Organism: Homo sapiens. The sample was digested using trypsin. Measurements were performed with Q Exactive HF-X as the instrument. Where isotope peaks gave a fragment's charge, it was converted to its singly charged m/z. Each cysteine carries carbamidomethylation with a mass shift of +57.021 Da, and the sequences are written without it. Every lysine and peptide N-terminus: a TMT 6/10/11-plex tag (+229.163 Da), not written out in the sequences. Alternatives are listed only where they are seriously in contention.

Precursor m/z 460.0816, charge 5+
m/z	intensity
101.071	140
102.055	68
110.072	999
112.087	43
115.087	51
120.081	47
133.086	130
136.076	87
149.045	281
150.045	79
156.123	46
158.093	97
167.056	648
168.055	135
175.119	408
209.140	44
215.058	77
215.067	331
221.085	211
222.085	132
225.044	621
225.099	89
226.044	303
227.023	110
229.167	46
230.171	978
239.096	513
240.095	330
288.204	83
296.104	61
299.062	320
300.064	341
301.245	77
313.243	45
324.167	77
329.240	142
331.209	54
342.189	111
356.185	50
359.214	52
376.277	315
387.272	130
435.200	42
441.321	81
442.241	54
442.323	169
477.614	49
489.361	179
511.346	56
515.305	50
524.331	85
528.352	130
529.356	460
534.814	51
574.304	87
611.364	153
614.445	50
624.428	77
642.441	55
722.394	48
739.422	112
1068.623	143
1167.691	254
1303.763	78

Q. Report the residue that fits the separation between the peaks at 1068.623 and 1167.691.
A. The match is valine (V): gap 99.068, residue mass 99.068.

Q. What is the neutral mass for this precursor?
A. 2295.372 Da, i.e. (m/z − 1.00728) × 5.

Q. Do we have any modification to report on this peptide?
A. No.

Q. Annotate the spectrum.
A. 101.071 imm. Q, 102.055 imm. E, 110.072 imm. H, 136.076 imm. Y, 230.171 tag ion, 356.185 b4++, 359.214 b1, 376.277 y1, 489.361 y2, 534.814 b5++, 574.304 b3, 1068.623 b5, 1167.691 b6

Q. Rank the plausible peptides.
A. EQSHKVYVQHLLK [almost certain, 99%]

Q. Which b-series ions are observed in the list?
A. b1, b3, b4, b5 and b6.